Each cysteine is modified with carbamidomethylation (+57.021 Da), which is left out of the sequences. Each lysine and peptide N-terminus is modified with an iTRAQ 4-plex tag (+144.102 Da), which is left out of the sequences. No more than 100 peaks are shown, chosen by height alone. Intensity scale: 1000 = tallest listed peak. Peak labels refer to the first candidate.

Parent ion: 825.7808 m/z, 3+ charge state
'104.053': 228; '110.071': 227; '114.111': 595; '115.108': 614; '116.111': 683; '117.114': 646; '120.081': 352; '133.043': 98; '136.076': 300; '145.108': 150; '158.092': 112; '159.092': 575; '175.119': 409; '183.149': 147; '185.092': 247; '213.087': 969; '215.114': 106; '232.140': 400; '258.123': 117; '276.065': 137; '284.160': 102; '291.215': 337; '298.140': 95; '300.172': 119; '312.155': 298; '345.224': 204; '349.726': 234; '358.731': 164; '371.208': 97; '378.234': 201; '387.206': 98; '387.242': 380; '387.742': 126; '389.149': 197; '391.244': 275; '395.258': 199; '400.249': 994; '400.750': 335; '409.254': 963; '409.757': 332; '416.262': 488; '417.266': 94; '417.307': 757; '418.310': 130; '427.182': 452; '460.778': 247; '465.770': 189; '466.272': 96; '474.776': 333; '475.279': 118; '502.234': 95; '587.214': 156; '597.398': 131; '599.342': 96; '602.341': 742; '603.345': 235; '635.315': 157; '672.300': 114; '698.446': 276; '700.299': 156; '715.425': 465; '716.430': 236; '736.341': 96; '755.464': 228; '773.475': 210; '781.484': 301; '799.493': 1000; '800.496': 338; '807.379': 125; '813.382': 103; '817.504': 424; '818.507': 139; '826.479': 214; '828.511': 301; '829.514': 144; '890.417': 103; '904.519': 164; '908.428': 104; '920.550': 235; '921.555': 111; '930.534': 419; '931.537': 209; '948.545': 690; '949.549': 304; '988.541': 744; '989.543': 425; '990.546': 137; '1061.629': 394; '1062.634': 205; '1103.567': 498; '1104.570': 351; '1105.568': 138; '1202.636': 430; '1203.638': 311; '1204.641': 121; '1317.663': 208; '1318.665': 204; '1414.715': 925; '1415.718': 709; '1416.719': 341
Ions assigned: y1 = 175.119, y2 = 232.140, y3 = 345.224, y4 = 416.262, y5 = 602.341, y6 = 715.425, y7 = 828.511, y8 = 988.541, y9 = 1103.567, y10 = 1202.636, y11 = 1317.663, y12 = 1414.715, b1 = 417.307, b4^2+ = 358.731, b5 = 817.504, b5^2+ = 409.254, b6 = 948.545, b6^2+ = 474.776, b7 = 1061.629, y1-NH3 = 158.092, y2-NH3 = 215.114, b3-H2O = 597.398, b4-H2O = 698.446, b4-H2O^2+ = 349.726, b5-H2O = 799.493, b5-H2O^2+ = 400.249, b6-H2O = 930.534, b6-H2O^2+ = 465.770, a6 = 920.550, PD-CO internal = 185.092, PD internal = 213.087, WA internal = 258.123, DC internal = 276.065, LW internal = 300.172, PDV internal = 312.155, LWA internal = 371.208, CLL internal = 387.206, DCL internal = 389.149, PDVD internal = 427.182, DCLL internal = 502.234, PDVDC internal = 587.214, PDVDCL internal = 700.299, M immonium = 104.053, C(cam) immonium = 133.043, W immonium = 159.092, intact tag = 145.108, reporter = 114.111, reporter = 115.108, reporter = 116.111, reporter = 117.114, b5-H2O^2+ isotope = 400.750, b5^2+ isotope = 409.757, y4 isotope = 417.266, b1 isotope = 418.310, b6-H2O^2+ isotope = 466.272, b6^2+ isotope = 475.279, y5 isotope = 603.345, y6 isotope = 716.430, b5-H2O isotope = 800.496, b5 isotope = 818.507, y7 isotope = 829.514, a6 isotope = 921.555, b6-H2O isotope = 931.537, b6 isotope = 949.549, y8 isotope = 989.543, y8 2nd isotope = 990.546, b7 isotope = 1062.634, y9 isotope = 1104.570, y9 2nd isotope = 1105.568, y10 isotope = 1203.638, y10 2nd isotope = 1204.641, y11 isotope = 1318.665, y12 isotope = 1415.718, y12 2nd isotope = 1416.719
Best hit: KPTTTMIPDVDCLLWAIGR 0.99
Molecular formula: C105[13C]6H183N27[15N]2O30S2; Monoisotopic mass: 2474.3269 Da; Error: -2.6 ppm; Explained intensity: 84%; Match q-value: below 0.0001; Source protein: Glutathione reductase, mitochondrial (Gsr, P47791); Protein positions: 295-313; Species: Mus musculus; Order not shown by the fragments: P2-T4

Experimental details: The sample material stems from Mus musculus. Proteins were cut into peptides with trypsin. The mass spectrometer used for acquisition was Q Exactive.